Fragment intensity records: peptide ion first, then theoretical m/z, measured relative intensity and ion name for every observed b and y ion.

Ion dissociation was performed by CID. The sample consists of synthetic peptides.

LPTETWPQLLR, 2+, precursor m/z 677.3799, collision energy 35
[211.144,20] b2
[288.203,60] y2
[312.192,30] b3
[313.703,30] y5^2
[401.287,40] y3
[441.234,70] b4
[457.266,20] y7^2
[529.346,50] y4
[542.282,90] b5
[572.311,30] y9^2
[620.838,799] y10^2
[626.398,999] y5
[728.361,130] b6
[812.478,470] y6
[913.525,370] y7
[953.473,20] b8
[1042.568,160] y8
[1066.557,30] b9
[1143.616,240] y9
[1179.641,30] b10
[1240.668,20] y10

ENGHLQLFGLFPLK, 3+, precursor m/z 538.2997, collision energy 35
[337.715,50] y6^2
[357.250,50] y3
[396.704,40] b7^2
[411.250,180] y7^2
[467.792,40] y8^2
[470.238,320] b8^2
[498.749,40] b9^2
[504.318,230] y4
[531.821,20] y9^2
[555.291,50] b10^2
[588.363,10] y10^2
[617.402,90] y5
[628.825,20] b11^2
[674.424,999] y6
[677.351,10] b12^2
[679.316,20] b6
[685.403,50] y12^2
[792.400,50] b7
[821.492,150] y7
[934.576,20] y8

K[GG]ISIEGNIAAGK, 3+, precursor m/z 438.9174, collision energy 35
[147.113,10] y1
[204.134,70] y2
[230.150,50] y5^2
[275.171,210] y3
[278.676,50] b4^2
[287.171,40] y6^2
[315.682,190] y7^2
[343.198,270] b5^2
[346.208,999] y4
[356.229,160] b2
[371.708,140] b6^2
[380.203,90] y8^2
[428.730,170] b7^2
[443.261,40] b3
[459.293,170] y5
[480.261,120] y10^2
[485.272,789] b8^2
[520.790,90] b9^2
[536.803,30] y11^2
[556.345,360] b4
[573.336,110] y6
[584.820,40] b11^2
[630.357,330] y7
[685.388,140] b5
[742.409,110] b6
[759.400,60] y8
[856.452,120] b7
[959.516,20] y10

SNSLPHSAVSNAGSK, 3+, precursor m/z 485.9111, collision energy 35
[202.082,160] b2
[289.114,30] b3
[331.677,20] y7^2
[397.693,10] b8^2
[402.198,20] b4
[410.712,10] y9^2
[447.227,20] b9^2
[476.246,30] y5
[479.241,20] y10^2
[527.767,420] y11^2
[563.278,80] y6
[584.309,90] y12^2
[627.826,999] y13^2
[662.347,50] y7
[684.847,40] y14^2
[733.384,10] y8
[820.416,20] y9

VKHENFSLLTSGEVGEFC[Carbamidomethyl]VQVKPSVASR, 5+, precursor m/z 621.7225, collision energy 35
[308.674,30] y6^2
[372.722,20] y7^2
[410.892,20] y11^3
[422.256,20] y8^2
[459.915,80] y12^3
[478.253,20] b8^2
[481.581,80] b13^3
[486.285,30] y9^2
[502.929,20] y13^3
[514.603,160] b14^3
[519.289,10] y5
[521.936,210] y14^3
[533.611,210] b15^3
[534.795,70] b9^2
[535.819,60] y10^2
[554.959,300] y15^3
[576.625,170] b16^3
[585.319,40] b10^2
[597.973,20] y16^3
[608.315,50] b5
[616.341,130] y6
[616.981,30] y17^3
[628.835,30] b11^2
[645.991,10] y18^3
[657.346,70] b12^2
[678.991,20] b18^3
[689.369,420] y12^2
[712.014,30] b19^3
[717.369,20] y20^3
[721.867,999] b13^2
[744.436,20] y7
[753.890,270] y13^2
[755.383,120] b6
[771.402,350] b14^2
[782.401,979] y14^2
[784.074,40] y22^3
[787.723,40] b21^3
[799.912,90] b15^2
[830.421,40] b22^3
[831.935,110] y15^2
[833.097,30] y23^3
[864.434,130] b16^2
[896.457,20] y16^2
[937.968,20] b17^2

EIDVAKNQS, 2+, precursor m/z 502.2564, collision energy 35
[234.108,28] y2
[243.134,180] b2
[323.680,14] y6^2
[348.151,97] y3
[358.161,42] b3
[381.193,69] y7^2
[385.706,125] b7^2
[437.735,14] y8^2
[449.735,430] b8^2
[457.229,264] b4
[476.246,763] y4
[528.266,111] b5
[547.283,999] y5
[646.352,97] y6
[656.361,55] b6
[761.379,402] y7
[770.404,42] b7
[898.463,28] b8

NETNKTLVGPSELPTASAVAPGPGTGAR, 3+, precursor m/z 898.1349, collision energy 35
[356.690,20] y8^2
[392.209,20] y9^2
[527.780,20] b10^2
[556.296,10] y13^2
[558.299,40] y6
[587.278,10] b5
[615.321,30] y7
[635.817,20] b12^2
[655.347,120] y15^2
[688.326,20] b6
[692.359,50] b13^2
[712.374,999] y8
[783.411,470] y9
[791.410,20] b15^2
[801.410,50] b7
[826.928,70] b16^2
[868.452,60] y19^2
[870.444,70] b17^2
[882.479,280] y10
[900.479,30] b8
[905.963,30] b18^2
[946.497,170] y21^2
[953.516,90] y11
[955.497,300] b19^2
[957.500,50] b9
[991.015,659] b20^2
[1003.039,20] y22^2
[1039.542,30] b21^2
[1040.548,120] y12
[1053.563,10] y23^2
[1068.053,20] b22^2
[1111.585,30] y13
[1117.611,10] y24^2
[1141.585,20] b11
[1195.614,20] b25^2
[1212.633,10] y14
[1225.156,10] y26^2
[1259.643,20] b27^2
[1270.627,20] b12
[1309.686,150] y15
[1383.711,100] b13

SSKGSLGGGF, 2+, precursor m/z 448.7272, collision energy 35
[166.086,749] y1
[175.071,120] b2
[223.108,549] y2
[224.114,60] b5^2
[280.129,210] y3
[303.166,110] b3
[309.166,10] b7^2
[337.151,659] y4
[337.677,100] b8^2
[360.188,90] b4
[366.188,150] b9^2
[405.211,70] y9^2
[537.267,60] y6
[560.304,889] b6
[594.288,400] y7
[617.325,400] b7
[674.347,490] b8
[722.383,460] y8
[731.368,999] b9
[809.415,40] y9

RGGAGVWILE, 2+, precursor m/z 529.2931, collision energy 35
[249.643,20] b6^2
[261.145,240] y2
[374.229,60] y3
[399.210,230] b5
[455.767,999] b9^2
[498.278,210] b6
[560.308,100] y4
[684.358,90] b7
[797.442,490] b8
[910.526,220] b9

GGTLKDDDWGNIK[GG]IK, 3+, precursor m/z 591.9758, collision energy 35
[216.098,30] b3
[229.142,20] b5^2
[260.197,160] y2
[308.213,20] y4^2
[329.182,50] b4
[344.169,20] b7^2
[365.235,60] y5^2
[393.745,220] y6^2
[401.682,40] b8^2
[457.277,80] b5
[486.785,949] y7^2
[494.722,120] b9^2
[502.335,999] y3
[523.233,150] b10^2
[544.298,140] y8^2
[572.304,240] b6
[580.254,749] b11^2
[601.812,80] y9^2
[615.419,450] y4
[636.796,360] b12^2
[659.325,130] y10^2
[687.331,120] b7
[723.373,220] y11^2
[729.462,350] y5
[757.865,280] b13^2
[779.915,280] y12^2
[786.483,609] y6
[802.358,609] b8
[814.407,330] b14^2
[830.439,200] y13^2
[858.949,50] y14^2
[972.562,40] y7
[988.437,110] b9
[1045.458,80] b10
[1159.501,70] b11
[1272.585,40] b12

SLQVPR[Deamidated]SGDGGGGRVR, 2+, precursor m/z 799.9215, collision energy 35
[329.182,50] b3
[428.250,60] b4
[471.238,30] b9^2
[556.770,10] b12^2
[586.300,50] y12^2
[635.834,30] y13^2
[658.374,999] y7
[682.388,20] b6
[699.863,40] y14^2
[712.866,10] b15^2
[756.406,60] y15^2
[769.420,200] b7
[773.401,110] y8
[830.423,20] y9
[917.455,100] y10
[941.469,110] b9
[1112.533,30] b12
[1171.593,30] y12
[1424.724,30] b15

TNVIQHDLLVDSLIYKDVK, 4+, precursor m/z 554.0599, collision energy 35
[216.098,90] b2
[246.181,170] y2
[315.166,50] b3
[383.229,40] y6^2
[404.701,10] b7^2
[431.587,10] y11^3
[461.243,20] b8^2
[469.282,20] y12^3
[483.287,40] y8^2
[489.303,10] y4
[517.785,70] b9^2
[540.800,30] y9^2
[567.319,10] b10^2
[590.335,150] y10^2
[595.996,40] y15^3
[618.344,20] b16^3
[624.833,20] b11^2
[633.691,569] y16^3
[646.877,50] y11^2
[652.366,40] y5
[656.686,210] b17^3
[666.714,999] y17^3
[693.368,20] b6
[703.419,40] y12^2
[704.728,130] y18^3
[724.891,20] b13^2
[760.932,30] y13^2
[765.451,20] y6
[781.433,20] b14^2
[829.462,40] y14^2
[893.491,20] y15^2
[921.479,20] b8
[1034.563,20] b9

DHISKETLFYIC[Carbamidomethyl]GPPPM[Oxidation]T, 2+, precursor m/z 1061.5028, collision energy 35
[364.154,60] y3
[366.177,80] b3
[453.209,40] b4
[461.206,290] y4
[558.259,659] y5
[581.304,40] b5
[615.281,440] y6
[674.351,20] b11^2
[710.347,70] b6
[775.311,559] y7
[782.877,20] b13^2
[811.394,170] b7
[835.402,10] y14^2
[878.918,20] y15^2
[879.930,20] b15^2
[888.395,789] y8
[924.479,659] b8
[928.456,30] b16^2
[935.460,30] y16^2
[1001.974,240] b17^2
[1003.989,140] y17^2
[1051.459,470] y9
[1071.547,649] b9
[1198.527,659] y10
[1234.610,999] b10
[1311.611,160] y11
[1347.694,769] b11
[1412.659,80] y12
[1507.725,340] b12
[1541.701,50] y13
[1564.746,330] b13
[1661.799,120] b14
[1669.796,30] y14
[1756.828,110] y15
[1758.852,50] b15
[1869.912,30] y16

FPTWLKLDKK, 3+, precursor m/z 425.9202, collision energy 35
[147.113,36] y1
[245.128,71] b2
[252.163,12] y4^2
[275.208,166] y2
[346.176,12] b3
[372.753,24] y6^2
[390.235,24] y3
[465.792,36] y7^2
[501.276,238] b8^2
[503.319,48] y4
[516.316,559] y8^2
[532.255,12] b4
[564.842,999] y9^2
[645.340,24] b5